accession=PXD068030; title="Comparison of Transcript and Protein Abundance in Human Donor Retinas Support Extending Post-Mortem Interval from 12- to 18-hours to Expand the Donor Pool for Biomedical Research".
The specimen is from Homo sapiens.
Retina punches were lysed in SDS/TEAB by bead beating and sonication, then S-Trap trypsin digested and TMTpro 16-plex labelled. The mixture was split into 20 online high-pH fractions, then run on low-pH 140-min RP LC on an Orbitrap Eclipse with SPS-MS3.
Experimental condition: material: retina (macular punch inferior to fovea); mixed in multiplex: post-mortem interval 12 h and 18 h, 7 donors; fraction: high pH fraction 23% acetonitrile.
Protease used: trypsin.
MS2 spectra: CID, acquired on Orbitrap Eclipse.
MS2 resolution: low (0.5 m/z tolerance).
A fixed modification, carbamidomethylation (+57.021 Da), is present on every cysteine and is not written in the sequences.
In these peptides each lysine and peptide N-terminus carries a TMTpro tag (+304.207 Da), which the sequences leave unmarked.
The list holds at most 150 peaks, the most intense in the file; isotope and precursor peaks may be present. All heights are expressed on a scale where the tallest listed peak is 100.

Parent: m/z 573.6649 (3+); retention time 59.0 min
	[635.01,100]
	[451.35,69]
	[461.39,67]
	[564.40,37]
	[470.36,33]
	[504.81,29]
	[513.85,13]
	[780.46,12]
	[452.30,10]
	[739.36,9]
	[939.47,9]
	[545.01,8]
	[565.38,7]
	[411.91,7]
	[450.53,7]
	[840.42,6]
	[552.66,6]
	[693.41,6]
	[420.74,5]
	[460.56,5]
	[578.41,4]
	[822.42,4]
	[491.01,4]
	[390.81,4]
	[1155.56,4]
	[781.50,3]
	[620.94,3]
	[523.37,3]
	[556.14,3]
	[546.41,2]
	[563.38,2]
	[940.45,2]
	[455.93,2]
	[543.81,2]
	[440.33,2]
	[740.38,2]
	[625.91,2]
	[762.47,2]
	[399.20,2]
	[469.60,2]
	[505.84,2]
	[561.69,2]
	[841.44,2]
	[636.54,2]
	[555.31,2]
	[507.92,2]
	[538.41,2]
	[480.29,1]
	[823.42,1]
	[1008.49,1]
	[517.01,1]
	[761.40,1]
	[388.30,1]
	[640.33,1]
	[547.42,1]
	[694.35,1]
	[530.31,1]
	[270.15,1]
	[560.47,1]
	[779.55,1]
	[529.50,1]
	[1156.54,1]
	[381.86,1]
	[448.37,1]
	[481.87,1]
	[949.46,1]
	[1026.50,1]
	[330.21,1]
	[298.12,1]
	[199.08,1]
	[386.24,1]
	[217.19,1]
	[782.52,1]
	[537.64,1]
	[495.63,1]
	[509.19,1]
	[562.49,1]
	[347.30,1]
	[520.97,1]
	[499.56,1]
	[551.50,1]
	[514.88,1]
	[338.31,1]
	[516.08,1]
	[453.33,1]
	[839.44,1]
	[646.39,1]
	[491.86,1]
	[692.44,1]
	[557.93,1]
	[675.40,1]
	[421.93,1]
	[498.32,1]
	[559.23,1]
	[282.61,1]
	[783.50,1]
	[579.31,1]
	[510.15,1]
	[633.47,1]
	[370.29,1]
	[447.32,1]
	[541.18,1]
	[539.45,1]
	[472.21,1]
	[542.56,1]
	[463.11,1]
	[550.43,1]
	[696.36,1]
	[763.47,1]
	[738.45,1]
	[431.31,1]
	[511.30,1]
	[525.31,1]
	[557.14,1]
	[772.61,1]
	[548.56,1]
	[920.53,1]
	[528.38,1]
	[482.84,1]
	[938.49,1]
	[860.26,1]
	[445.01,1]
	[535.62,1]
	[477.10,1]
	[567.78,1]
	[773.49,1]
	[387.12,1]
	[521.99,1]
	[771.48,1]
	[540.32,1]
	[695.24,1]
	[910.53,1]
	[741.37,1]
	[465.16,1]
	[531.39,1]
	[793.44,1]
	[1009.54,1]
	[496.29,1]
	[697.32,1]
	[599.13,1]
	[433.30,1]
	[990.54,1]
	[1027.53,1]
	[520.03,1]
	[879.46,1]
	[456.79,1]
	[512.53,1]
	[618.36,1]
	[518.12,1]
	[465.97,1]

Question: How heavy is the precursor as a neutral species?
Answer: Applying (m/z − 1.00728) × 3 yields 1717.973 Da.

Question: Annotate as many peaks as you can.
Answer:
451.35	y1 +K
564.40	y2 +I
693.41	y3 +E
780.46	y4 +S
390.81	y4^2
491.01	y6^2 +SL
739.36	b4
939.47	b6 +SL
470.36	b6^2
513.85	b7^2 +S
1155.56	b8 +E
578.41	b8^2
635.01	b9^2 +I
546.41	y2-H2O
461.39	b6-H2O^2
504.81	b7-H2O^2
452.30	y1 iso1
565.38	y2 iso1
694.35	y3 iso1
740.38	b4 iso1
781.50	y4 iso1
940.45	b6 iso1
1156.54	b8 iso1

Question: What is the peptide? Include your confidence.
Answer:
#1 AYEASLSEIK - high